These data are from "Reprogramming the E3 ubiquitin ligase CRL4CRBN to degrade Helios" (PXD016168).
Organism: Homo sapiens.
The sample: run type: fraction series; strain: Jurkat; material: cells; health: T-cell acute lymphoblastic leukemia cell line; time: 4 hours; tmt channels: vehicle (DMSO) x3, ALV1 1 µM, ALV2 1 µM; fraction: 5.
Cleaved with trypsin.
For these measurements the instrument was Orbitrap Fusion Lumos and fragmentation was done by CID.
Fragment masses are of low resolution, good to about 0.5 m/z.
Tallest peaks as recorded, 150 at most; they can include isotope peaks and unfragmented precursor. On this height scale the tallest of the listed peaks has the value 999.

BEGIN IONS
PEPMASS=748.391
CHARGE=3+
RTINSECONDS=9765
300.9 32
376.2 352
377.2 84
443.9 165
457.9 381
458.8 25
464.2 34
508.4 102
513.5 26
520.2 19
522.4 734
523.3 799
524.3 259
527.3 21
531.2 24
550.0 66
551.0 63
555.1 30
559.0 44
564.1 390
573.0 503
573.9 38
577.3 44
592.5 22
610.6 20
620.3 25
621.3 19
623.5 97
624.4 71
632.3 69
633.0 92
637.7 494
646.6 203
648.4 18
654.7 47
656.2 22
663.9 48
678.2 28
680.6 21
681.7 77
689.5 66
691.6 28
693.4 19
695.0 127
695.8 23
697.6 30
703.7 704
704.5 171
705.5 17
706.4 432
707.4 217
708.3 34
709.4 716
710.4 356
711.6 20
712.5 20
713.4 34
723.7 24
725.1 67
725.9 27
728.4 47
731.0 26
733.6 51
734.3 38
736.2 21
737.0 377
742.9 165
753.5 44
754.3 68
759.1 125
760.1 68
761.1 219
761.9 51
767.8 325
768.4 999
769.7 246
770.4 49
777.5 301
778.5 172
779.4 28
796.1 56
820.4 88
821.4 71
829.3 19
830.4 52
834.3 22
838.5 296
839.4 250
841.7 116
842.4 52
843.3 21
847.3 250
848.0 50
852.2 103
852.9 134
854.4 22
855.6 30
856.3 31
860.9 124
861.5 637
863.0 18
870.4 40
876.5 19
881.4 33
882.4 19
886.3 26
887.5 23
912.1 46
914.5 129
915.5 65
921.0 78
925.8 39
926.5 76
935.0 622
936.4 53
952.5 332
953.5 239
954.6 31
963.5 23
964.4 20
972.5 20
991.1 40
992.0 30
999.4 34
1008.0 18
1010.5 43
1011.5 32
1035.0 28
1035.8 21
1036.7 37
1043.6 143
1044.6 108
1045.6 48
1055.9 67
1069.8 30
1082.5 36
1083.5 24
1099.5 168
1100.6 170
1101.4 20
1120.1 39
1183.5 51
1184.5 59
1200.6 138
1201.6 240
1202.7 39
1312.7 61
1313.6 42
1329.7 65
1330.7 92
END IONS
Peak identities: 376.2 [y(1)] | 523.3 [y(2)] | 709.4 [y(3)] | 838.5 [y(4)] | 952.5 [y(5)] | 1099.5 [y(6)] | 1200.6 [y(7)] | 1329.7 [y(8)] | 769.7 [y(10)^2] | 464.2 [b(2)] | 577.3 [b(3)] | 706.4 [b(4)] | 777.5 [b(5)] | 914.5 [b(6)] | 457.9 [b(6)^2] | 1043.6 [b(7)] | 522.4 [b(7)^2] | 573.0 [b(8)^2] | 646.6 [b(9)^2] | 703.7 [b(10)^2] | 767.8 [b(11)^2] | 860.9 [b(12)^2] | 820.4 [y(4)-H2O] | 377.2 [y(1)+i] | 524.3 [y(2)+i] | 707.4 [b(4)+i] | 710.4 [y(3)+i] | 778.5 [b(5)+i] | 915.5 [b(6)+i] | 953.5 [y(5)+i] | 1044.6 [b(7)+i]
Top hit: (tmt)-AYLEAHETFNEWFK(tmt)
ID confidence: almost certain, 99%
Could also be: -
Theoretical neutral mass: 2242.1464 Da
Explained intensity: 47%
Backbone bonds with an ion: 12 of 13
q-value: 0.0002
From protein: Nuclear pore complex protein Nup107 (NUP107, P57740)
Protein positions: 752-765
Protein's organism: Homo sapiens
Measured neutral mass: 2242.151 Da
Residues the ladder does not order: A1-Y2